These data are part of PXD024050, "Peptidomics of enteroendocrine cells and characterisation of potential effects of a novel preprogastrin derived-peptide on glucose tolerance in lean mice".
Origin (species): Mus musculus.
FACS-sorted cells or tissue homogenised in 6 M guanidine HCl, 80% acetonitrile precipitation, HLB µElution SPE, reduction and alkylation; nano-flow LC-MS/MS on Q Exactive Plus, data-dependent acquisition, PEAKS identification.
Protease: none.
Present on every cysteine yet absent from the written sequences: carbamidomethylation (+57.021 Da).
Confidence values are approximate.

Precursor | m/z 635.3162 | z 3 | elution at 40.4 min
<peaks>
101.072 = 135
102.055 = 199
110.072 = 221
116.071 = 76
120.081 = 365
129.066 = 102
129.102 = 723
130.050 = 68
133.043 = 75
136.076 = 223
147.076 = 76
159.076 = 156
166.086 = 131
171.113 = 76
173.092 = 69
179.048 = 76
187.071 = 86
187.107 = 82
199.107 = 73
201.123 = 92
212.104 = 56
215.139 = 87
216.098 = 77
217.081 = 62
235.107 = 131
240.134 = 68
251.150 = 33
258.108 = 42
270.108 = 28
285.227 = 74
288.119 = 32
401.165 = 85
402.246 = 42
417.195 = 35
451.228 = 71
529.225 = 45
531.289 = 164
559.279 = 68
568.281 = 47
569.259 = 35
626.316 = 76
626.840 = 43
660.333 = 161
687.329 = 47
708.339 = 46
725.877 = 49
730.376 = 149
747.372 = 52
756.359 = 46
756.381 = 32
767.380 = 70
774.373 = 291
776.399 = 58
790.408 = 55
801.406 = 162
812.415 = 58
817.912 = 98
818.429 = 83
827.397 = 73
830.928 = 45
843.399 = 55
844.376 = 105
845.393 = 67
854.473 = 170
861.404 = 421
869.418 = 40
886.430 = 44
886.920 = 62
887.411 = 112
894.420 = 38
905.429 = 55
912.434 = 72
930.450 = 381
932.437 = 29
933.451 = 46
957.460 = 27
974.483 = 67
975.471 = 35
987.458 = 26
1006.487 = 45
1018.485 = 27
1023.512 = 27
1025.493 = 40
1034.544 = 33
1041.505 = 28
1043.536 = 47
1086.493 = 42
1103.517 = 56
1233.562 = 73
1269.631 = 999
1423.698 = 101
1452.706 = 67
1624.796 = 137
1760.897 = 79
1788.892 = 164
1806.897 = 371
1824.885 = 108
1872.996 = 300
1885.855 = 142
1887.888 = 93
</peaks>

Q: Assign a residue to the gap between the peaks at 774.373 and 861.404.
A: Gap: 87.031 | Match: serine (S) | Residue mass: 87.032

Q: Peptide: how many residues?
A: The peptide is 17 residues long.

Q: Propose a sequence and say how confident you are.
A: KSVTEQGAELSNEERNL
Estimated probability: 99%

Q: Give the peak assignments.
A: imm(Q) at 101.072 | imm(E) at 102.055 | b2-NH3+ at 199.107 | int. GAE at 258.108 | y3+ at 402.246 | int. SVTE at 417.195 | y4+ at 531.289 | y5+ at 660.333 | b13++ at 687.329 | b7+ at 730.376 | y6-H2O+ at 756.359 | y6+ at 774.373 | b8+ at 801.406 | y7-H2O+ at 843.399 | y7-NH3+ at 844.376 | y7+ at 861.404 | b16++ at 886.920 | b9-H2O+ at 912.434 | b9+ at 930.450 | y8-NH3+ at 957.460 | y8+ at 974.483 | b10+ at 1043.536 | y9-NH3+ at 1086.493 | y9+ at 1103.517

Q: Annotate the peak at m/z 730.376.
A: At m/z 730.376 the ion is b7+, which denotes the first 7 residues (KSVTEQG), charge 1+.